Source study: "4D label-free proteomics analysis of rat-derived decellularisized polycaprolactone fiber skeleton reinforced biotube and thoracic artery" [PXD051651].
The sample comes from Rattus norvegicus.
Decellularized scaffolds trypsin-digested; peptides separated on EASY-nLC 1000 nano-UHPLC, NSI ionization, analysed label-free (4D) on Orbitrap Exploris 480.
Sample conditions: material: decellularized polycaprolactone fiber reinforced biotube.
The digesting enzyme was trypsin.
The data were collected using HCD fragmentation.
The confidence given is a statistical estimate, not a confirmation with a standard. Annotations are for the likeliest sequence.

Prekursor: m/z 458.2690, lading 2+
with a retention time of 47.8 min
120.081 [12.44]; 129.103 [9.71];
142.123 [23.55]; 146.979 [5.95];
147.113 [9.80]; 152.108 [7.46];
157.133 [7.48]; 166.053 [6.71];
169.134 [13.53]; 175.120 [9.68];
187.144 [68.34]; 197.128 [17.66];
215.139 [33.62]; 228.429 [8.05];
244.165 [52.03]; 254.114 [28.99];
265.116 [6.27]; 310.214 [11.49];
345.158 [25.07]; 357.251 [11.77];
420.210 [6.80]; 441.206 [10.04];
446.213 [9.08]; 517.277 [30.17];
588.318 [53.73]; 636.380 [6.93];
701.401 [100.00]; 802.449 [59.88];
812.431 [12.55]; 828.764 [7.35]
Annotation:
y6	701.401
a2	187.144
y7	802.449
y5	588.318
y2	244.165
b2	215.139
y4	517.277
internal-LAC[+57.0215]	345.158
b2-18	197.128
y3	357.251
b3-18	310.214
y1	147.113
y1-18	129.103
Sequences that fit: {"LTLAC[+57.0215]LPK": "99%"}
Modified residues: carbamidomethylation on C5
Formula: C41H74N10O11S
Bonds covered: 7 of 7
Taxon: Rattus norvegicus
Specificity: one end was not made by the enzyme